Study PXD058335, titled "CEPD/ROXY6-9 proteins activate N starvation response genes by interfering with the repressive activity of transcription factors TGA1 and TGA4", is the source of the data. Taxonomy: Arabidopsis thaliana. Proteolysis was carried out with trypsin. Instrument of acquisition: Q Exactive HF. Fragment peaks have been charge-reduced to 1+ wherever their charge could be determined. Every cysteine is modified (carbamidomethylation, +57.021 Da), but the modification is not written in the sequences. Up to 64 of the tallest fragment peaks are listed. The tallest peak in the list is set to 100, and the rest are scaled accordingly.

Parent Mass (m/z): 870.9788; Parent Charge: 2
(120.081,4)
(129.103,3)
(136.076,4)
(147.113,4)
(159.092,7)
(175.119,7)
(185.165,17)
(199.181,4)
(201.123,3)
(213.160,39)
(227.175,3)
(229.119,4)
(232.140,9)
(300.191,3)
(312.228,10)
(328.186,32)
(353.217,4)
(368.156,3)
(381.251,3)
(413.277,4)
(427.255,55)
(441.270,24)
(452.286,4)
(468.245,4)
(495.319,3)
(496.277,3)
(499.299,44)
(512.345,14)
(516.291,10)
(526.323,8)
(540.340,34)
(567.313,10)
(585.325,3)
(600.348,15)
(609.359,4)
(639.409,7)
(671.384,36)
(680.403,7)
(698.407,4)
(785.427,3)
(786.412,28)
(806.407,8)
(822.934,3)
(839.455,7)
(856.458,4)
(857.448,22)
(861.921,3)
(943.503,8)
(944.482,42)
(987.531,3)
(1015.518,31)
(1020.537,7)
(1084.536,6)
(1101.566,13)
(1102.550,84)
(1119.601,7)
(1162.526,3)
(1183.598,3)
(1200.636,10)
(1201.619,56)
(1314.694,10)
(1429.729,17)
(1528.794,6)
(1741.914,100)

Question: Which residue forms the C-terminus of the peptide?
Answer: R = arginine.

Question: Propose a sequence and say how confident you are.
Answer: VLVDIVSASAN[Deamidated]ATPGLGR
Probability correct: 99%

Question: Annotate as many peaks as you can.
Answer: 175.12 = y1, 232.14 = y2, 499.30 = y5, 600.35 = y6, 671.38 = y7, 786.41 = y8, 857.45 = y9, 944.48 = y10, 1015.52 = y11, 1102.55 = y12, 1201.62 = y13, 1314.69 = y14, 1429.73 = y15, 1528.79 = y16, 213.16 = b2, 312.23 = b3, 427.26 = b4, 540.34 = b5, 639.41 = b6, 1084.54 = y12-H2O, 1183.60 = y13-H2O, 185.17 = a2, 512.35 = a5, 201.12 = internal DI-CO, 229.12 = internal DI, 300.19 = internal IVS, 328.19 = internal LVD, 441.27 = internal LVDI